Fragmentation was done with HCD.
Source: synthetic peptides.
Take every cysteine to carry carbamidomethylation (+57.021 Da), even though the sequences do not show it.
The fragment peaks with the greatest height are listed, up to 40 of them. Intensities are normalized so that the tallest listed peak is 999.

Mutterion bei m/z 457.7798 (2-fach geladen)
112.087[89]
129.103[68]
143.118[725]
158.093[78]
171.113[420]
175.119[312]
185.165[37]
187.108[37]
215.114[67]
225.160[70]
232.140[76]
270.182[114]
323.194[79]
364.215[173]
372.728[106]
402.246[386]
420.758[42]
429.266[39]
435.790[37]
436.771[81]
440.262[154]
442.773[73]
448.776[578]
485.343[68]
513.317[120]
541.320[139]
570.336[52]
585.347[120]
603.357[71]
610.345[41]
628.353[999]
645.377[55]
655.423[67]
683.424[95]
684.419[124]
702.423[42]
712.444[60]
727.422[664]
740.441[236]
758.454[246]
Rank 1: GLVSRGLGR
ID confidence: 99%
Mods: none
Chemical formula: C38H71N15O11
Backbone bonds with an ion: 7 of 8
Neutral mass: 913.545 Da
What each peak is:
* 112.087 = R-NH3 immonium
* 143.118 = a2
* 158.093 = y1-NH3
* 171.113 = b2
* 175.119 = y1
* 187.108 = int. VS
* 215.114 = y2-NH3
* 232.140 = y2
* 270.182 = b3
* 323.194 = y6^2
* 364.215 = y7-NH3^2
* 372.728 = y7^2
* 402.246 = y4
* 420.758 = y8-NH3^2
* 429.266 = y8^2
* 448.776 = precursor-H2O^2
* 513.317 = b5
* 541.320 = y5-NH3
* 570.336 = b6
* 628.353 = y6-NH3
* 645.377 = y6
* 655.423 = a7
* 683.424 = b7
* 712.444 = a8
* 727.422 = y7-NH3
* 740.441 = b8